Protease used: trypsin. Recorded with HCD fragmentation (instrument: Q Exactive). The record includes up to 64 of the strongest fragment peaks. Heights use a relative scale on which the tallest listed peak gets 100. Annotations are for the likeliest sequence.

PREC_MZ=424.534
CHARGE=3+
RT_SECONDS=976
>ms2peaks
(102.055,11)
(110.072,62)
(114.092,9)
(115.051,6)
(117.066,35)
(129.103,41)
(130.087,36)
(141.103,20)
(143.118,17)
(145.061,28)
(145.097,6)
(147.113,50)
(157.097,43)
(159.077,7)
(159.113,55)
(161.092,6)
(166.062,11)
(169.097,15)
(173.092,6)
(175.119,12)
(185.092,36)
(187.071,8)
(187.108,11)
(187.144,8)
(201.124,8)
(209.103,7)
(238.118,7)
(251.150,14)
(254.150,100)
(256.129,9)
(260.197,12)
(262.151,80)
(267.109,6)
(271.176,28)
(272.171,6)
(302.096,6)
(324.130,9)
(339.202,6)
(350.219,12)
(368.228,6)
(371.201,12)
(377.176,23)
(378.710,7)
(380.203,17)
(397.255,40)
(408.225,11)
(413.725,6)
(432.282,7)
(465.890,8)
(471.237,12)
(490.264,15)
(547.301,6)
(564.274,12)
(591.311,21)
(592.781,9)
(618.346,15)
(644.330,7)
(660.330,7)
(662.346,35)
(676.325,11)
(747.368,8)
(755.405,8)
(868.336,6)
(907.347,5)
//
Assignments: immonium H at 110.072; y1 at 147.113; y1-H2O at 129.103; y1-NH3 at 130.087; a2 at 117.066; b2 at 145.061; y6 at 618.346; y2 at 260.197; y11++ at 564.274; y9++ at 471.237; immonium E at 102.055; int DAH at 324.130; y12++ at 592.781; y7 at 755.405; y4 at 432.282; y8++ at 413.725; int GED at 302.096
Sequence: SGGEDAHADTALK
Match probability: 99%
Modified residues: none
Calculated mass: 1270.5790 Da
Backbone bonds with an ion: 9 of 12
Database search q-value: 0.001
Neutral mass: 1270.580 Da
Order not shown by the fragments: G3-E4, A8-D9, T10-A11